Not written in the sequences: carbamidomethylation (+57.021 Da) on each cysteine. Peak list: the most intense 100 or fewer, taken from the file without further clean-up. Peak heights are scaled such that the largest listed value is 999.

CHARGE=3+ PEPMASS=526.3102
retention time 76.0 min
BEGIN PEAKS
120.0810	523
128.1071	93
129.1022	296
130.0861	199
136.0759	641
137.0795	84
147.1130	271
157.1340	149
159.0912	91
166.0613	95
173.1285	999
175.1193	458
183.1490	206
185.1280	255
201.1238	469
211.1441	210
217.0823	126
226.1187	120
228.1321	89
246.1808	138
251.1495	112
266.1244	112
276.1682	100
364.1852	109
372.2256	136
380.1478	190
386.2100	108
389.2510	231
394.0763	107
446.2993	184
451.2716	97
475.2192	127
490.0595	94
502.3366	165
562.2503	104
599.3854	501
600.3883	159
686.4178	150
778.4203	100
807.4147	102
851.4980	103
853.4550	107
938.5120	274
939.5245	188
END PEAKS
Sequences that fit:
  SLIHQQALSPLLTR, 0.99
Modified residues: none
Theoretical neutral mass: 1575.9097 Da
Precursor mass error: -0.6 ppm
Bonds covered: 9 of 13
Protein's organism: Proteus mirabilis
Measured neutral mass: 1575.909 Da
Termini: one end was not made by the enzyme
Order not fixed by the main ion series: S1-L2, I3-H4, Q5-A7
Fragment matches: 173.1285 a2, 175.1193 y1, 201.1238 b2, 276.1682 y2, 372.2256 y3-NH3, 389.2510 y3, 451.2716 b4, 502.3366 y4, 599.3854 y5, 600.3883 y5 M+1, 686.4178 y6, 778.4203 b7

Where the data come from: Species in the dataset: Candida albicans and Proteus mirabilis HI4320. The study asks why coinfection of enterocytes with Candida albicans and Proteus mirabilis causes more host cell damage than either microbe alone. For proteomics, P. mirabilis was grown in plain cell culture medium (KBM) or in Candida-conditioned KBM (CCM) for 5 h. Bacterial pellets (proteome) and supernatants (secretome) were analysed to compare hemolysin HpmA abundance. Recorded for this sample: strain: HI4320; medium: KBM cell culture medium; treatment: none (unconditioned medium); time: 5 h. Protease: trypsin. Spectra from Q Exactive HF.